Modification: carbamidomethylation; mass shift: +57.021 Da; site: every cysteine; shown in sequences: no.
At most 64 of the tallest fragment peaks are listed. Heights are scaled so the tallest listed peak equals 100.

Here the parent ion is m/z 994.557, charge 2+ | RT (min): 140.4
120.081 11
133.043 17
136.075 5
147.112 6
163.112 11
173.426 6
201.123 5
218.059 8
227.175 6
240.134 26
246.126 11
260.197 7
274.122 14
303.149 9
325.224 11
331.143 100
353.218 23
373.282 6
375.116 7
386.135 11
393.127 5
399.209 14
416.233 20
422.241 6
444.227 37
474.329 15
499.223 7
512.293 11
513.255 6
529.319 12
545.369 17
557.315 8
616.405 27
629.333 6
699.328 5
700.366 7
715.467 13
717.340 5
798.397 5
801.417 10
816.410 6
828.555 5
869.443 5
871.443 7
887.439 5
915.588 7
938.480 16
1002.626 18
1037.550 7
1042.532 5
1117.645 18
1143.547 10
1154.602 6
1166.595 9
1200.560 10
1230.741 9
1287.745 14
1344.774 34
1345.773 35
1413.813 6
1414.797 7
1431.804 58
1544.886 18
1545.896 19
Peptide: IGCLLSGGLDSSLVAATLLK (almost certain)
Modifications: only the fixed ones
Calculated monoisotopic mass: 1987.1024 Da
Matched intensity: 67%
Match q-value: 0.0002
Peak identities: 331.143 b3; 1431.804 y15; 444.227 b4; 1345.773 y14 M+1; 1344.774 y14; 616.405 y6; 416.233 a4; 1545.896 y16 M+1; 1117.645 y11; 1544.886 y16; 1002.626 y10; 133.043 Imm-C(cam); 545.369 y5; 474.329 y4; 1287.745 y13; 274.122 internal-CL; 715.467 y7; 529.319 a5; 246.126 internal-CL-CO; 303.149 a3; 1230.741 y12; 218.059 internal-GC; 557.315 b5; 915.588 y9; 260.197 y2; 1414.797 y15-NH3; 373.282 y3; 1413.813 y15-H2O; 147.112 y1; 227.175 internal-LL; 201.123 internal-LS; 828.555 y8

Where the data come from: The specimen is from Homo sapiens. The sample: strain: HEK293T; material: cells; genotype: 3x-FLAG empty vector; treatment: anti-FLAG pull-down; extract: anti-FLAG immunoprecipitation. Proteins were digested with trypsin. Fragment spectra were generated by HCD and measured on Orbitrap Fusion.